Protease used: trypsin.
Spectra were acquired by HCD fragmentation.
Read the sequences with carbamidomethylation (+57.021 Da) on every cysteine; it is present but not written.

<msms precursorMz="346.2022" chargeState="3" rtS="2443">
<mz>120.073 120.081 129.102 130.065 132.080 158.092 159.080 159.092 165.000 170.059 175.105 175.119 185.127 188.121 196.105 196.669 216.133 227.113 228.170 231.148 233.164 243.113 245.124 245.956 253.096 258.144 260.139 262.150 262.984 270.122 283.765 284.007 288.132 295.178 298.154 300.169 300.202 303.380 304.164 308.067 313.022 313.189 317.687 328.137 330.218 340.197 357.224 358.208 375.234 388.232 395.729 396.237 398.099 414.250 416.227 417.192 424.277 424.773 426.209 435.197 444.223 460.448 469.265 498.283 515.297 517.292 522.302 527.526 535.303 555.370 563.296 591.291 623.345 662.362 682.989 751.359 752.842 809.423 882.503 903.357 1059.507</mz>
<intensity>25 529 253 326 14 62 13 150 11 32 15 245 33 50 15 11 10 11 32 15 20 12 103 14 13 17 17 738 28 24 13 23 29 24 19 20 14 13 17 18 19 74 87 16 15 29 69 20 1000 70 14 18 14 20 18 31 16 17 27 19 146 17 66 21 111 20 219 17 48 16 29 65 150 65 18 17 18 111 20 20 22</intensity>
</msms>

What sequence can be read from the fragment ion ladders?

The precursor ion (m/z 346.2022, charge 3+) has a neutral mass of 1035.585 Da.

y ions read from the C-terminal end; the starting point is water plus a proton (19.018):
y1 175.119: +156.101 = R
y2 262.150: +87.031 = S
y3 375.234: +113.084 = L/I
y4 522.302: +147.068 = F
y5 623.345: +101.043 = T
y6 809.423: +186.078 = W
MH+ minus the last y ion: 227.17 = perhaps K + V (order unknown)

b series, N-terminal end first, starting from the mass of a proton (1.007):
b2 228.170: +227.163 = perhaps K + V (order unknown)
b3 414.250: +186.080 = W
b4 515.297: +101.047 = T
b5 662.362: +147.065 = F
MH+ less water exceeds the last b ion by 356.22, corresponding to a gap (residues unknown)

Reading, N- to C-terminus: {227.163}WTFLSR (unresolved stretches are given as masses). Each L may be isoleucine.

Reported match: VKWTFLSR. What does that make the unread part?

VK weighs 227.163, for the gap of 227.163.
Peptide mass: 1035.587 Da (calculated).

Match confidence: very strong, 99%
Fragment assignments: 120.081 (imm(F)) | 158.092 (y1-NH3+) | 159.092 (imm(W)) | 175.119 (y1+) | 188.121 (y3++) | 228.170 (b2+) | 245.124 (y2-NH3+) | 260.139 (int. WT-CO) | 262.150 (y2+) | 270.122 (int. WT-H2O) | 288.132 (int. WT) | 340.197 (precursor-H2O+++) | 357.224 (y3-H2O+) | 358.208 (y3-NH3+) | 375.234 (y3+) | 388.232 (b6++) | 396.237 (b3-H2O+) | 414.250 (b3+) | 416.227 (int. KWT) | 469.265 (y7++) | 515.297 (b4+) | 522.302 (y4+) | 563.296 (int. KWTF) | 623.345 (y5+) | 662.362 (b5+) | 809.423 (y6+)